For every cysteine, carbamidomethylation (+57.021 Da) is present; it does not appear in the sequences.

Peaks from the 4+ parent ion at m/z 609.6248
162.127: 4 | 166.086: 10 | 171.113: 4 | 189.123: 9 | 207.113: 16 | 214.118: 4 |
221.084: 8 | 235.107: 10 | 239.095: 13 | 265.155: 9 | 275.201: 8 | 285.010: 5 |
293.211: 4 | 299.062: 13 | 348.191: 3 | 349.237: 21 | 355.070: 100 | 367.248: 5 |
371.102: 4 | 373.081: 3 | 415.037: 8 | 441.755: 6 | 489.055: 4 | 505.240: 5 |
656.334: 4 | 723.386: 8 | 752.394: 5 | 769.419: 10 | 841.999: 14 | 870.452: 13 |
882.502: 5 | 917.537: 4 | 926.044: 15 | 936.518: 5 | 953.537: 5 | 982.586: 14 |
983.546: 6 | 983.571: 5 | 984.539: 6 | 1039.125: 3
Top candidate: EAVLFLRKIKAAVENPAIIVAGL
Conf.: about even
Neutral mass: 2434.470 Da
Annotated peaks: 171.113 [y2-H2O]; 189.123 [y2]; 841.999 [b15 2+]; 917.537 [b17-NH3 2+]; 926.044 [b17 2+]; 982.586 [b18 2+]; 1039.125 [b19 2+]
Another precursor seems to contribute: VNSVGQALLAVF, charge 2, m/z 609.35; its peaks: 166.086 [y1]; 214.118 [b2]; 265.155 [y2]; 656.334 [b7]; 769.419 [b8]; 882.502 [b9]; 953.537 [b10]

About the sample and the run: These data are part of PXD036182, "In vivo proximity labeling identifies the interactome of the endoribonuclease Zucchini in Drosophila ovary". The sample material stems from Drosophila melanogaster. Ovaries lysed in SDS, acetone precipitated, urea denatured, reduced, alkylated, trypsin digested; biotinylated peptides enriched on streptavidin beads and eluted with acetonitrile/TFA; label-free LC-MS/MS on Orbitrap Eclipse. Sample details: material: ovary; genotype: transgenic Zucchini-TurboID; treatment: bait: Zucchini-TurboID; extract: streptavidin-enriched biotinylated peptides. Cleaved with trypsin. Spectra from Orbitrap Eclipse, fragmentation method HCD.